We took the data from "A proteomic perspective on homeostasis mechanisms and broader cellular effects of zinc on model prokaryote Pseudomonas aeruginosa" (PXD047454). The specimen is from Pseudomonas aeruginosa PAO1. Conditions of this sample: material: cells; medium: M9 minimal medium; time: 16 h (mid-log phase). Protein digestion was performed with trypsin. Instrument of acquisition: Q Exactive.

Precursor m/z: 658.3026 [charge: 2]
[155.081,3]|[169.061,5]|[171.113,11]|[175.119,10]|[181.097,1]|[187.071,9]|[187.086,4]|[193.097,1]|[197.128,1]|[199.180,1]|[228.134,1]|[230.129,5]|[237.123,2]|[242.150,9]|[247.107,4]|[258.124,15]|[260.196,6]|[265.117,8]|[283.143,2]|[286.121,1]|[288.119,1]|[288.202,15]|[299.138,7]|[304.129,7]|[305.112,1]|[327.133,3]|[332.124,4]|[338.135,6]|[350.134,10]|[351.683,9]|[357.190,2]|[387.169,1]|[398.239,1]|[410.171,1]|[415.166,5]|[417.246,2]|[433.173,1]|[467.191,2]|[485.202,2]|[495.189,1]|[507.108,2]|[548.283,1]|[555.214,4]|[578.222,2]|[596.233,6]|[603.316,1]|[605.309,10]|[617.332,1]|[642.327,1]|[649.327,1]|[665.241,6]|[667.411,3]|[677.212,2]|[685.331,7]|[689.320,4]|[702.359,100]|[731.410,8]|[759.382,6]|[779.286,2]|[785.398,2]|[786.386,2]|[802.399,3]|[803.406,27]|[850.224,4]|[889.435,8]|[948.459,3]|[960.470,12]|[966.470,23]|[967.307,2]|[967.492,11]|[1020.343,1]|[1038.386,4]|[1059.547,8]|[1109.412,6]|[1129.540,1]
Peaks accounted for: y6 (702.359); y7 (803.406); y8 (966.470); y2 (288.202); y1 (175.119); y5 (605.309); b3 (350.134); b2 (187.071); y6++ (351.683); int(YT) (265.117); int(YY-CO) (299.138); y6-NH3 (685.331); b5-H2O (596.233); b2-H2O (169.061); int(PGME) (415.166); int(YT-H2O) (247.107); b3-H2O (332.124); int(PG) (155.081); y8-H2O (948.459); int(YY) (327.133); y3 (417.246); int(YT-CO) (237.123); y7-NH3 (786.386); int(GYYT) (485.202); y7-H2O (785.398); int(PGM) (286.121); y4 (548.283); b4-H2O (495.189); y9 (1129.540); int(TPGM) (387.169)
ID: EGYYTPGMELR
ID confidence: almost certain, 99%
Modifications: none
Chemical formula: C58H86N14O19S
Calculated mass: 1314.5914 Da
Precursor error: -0.6 ppm
Explained intensity: 61%
Taxon: Pseudomonas aeruginosa
Observed mass: 1314.591 Da
Residues the ladder does not order: E1-G2